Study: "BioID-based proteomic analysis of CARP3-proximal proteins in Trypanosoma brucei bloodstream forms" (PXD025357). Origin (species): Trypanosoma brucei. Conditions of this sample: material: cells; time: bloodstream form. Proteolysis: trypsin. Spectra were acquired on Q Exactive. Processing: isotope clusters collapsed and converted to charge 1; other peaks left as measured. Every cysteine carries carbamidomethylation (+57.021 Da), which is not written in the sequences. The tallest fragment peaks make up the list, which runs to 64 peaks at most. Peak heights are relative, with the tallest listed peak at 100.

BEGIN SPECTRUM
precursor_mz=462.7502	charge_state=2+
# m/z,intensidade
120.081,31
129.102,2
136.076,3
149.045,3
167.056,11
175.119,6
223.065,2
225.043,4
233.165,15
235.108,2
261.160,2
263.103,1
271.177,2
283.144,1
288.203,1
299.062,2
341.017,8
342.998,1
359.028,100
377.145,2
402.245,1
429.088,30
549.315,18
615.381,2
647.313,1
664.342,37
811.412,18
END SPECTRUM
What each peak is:
y1	175.12
y2	288.20
y3	402.25
y4	549.32
y5	664.34
y6	811.41
b2	261.16
y2-NH3	271.18
y5-NH3	647.31
a2	233.17
internal FD-CO	235.11
internal FD	263.10
internal DFN	377.15
imm F	120.08
Best candidate: LFDFNLR
Confidence: 99%
Chemical formula: C44H65N11O11
Explained intensity: 45%
Bond coverage: 6 of 6
From protein: IFT80/172/WDR35 TPR domain-containing protein (Tb10.70.6920, Q38CC3)